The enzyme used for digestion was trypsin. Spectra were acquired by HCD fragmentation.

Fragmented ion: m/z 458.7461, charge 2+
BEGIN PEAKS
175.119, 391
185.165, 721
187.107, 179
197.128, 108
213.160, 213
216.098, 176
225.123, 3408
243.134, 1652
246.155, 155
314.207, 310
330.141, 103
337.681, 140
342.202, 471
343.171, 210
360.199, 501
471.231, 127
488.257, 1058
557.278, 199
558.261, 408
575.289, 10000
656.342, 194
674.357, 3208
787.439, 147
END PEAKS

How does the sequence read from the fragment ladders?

The precursor at m/z 458.7461, charge 2+, has a neutral mass of 915.478 Da.

In the y series, reading runs from the C-terminus and begins at water plus a proton (19.018):
y1 175.119: +156.101 = R
y2 246.155: +71.036 = A
y3 360.199: +114.044 = N
y4 488.257: +128.058 = Q
y5 575.289: +87.032 = S
y6 674.357: +99.068 = V
y7 787.439: +113.082 = L/I
Taking the last y ion from MH+ leaves 129.05 = tentatively E

b series read N-terminus first; origin at a proton (1.007):
b2 243.134: +242.127 = a gap, perhaps E + L/I, or K + N
b3 342.202: +99.068 = V

Together the steps give [129.05]LVSQNAR, with each open stretch written as its mass. L = Leu or Ile.

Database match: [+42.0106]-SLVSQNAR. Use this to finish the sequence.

129.05: [+42.0106]-S, 129.043 by calculation
Total: 915.477 Da calculated, 915.478 Da from the precursor.

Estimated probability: 99%
Ions assigned: 575.289 is y5, 225.123 is b2-H2O, 674.357 is y6, 243.134 is b2, 488.257 is y4, 185.165 is internal LV-CO, 360.199 is y3, 342.202 is b3, 558.261 is y5-NH3, 175.119 is y1, 314.207 is a3, 213.160 is internal LV, 343.171 is y3-NH3, 557.278 is y5-H2O, 656.342 is y6-H2O, 187.107 is internal VS, 216.098 is internal SQ, 246.155 is y2, 787.439 is y7, 337.681 is y6²⁺, 471.231 is y4-NH3, 330.141 is internal SQN